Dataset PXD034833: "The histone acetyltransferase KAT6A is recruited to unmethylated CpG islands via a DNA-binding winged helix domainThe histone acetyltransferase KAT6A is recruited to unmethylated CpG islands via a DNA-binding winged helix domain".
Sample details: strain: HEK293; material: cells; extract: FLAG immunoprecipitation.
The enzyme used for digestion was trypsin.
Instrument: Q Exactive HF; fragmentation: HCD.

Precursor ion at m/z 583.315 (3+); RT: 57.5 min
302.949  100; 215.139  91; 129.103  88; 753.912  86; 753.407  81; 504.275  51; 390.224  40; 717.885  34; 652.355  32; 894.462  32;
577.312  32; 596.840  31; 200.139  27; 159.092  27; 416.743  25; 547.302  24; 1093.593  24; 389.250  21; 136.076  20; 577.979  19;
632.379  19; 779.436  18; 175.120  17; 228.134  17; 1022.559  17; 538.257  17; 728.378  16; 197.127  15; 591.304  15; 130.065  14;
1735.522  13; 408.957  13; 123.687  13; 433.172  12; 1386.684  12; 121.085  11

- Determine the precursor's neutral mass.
  1746.923 Da, obtained as 3 × (m/z − 1.00728).

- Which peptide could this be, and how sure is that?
  ELANQVAKDFKDITR 99%

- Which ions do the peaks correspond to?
  y1 175.12; internal AK 200.14; a2 215.14; internal QV 228.13; y3 389.25; y6^2 390.22; y4 504.28; b5-H2O 538.26; y9^2 547.30; parent-H2O^3 577.31; y10^2 596.84; y5 632.38; y11-NH3^2 652.36; y12^2 717.89; b13-NH3^2 728.38; y13^2 753.41; y13^2+i 753.91; y6 779.44; y7 894.46; y8 1022.56; y9 1093.59

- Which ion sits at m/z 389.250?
  It is y3 at m/z 389.250: the last 3 residues (ITR), charge 1+.

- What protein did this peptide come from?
  ATP-dependent RNA helicase DDX50 (DDX50, Q9BQ39), residues 222 to 236.

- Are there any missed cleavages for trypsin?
  2, located after K8 and K11.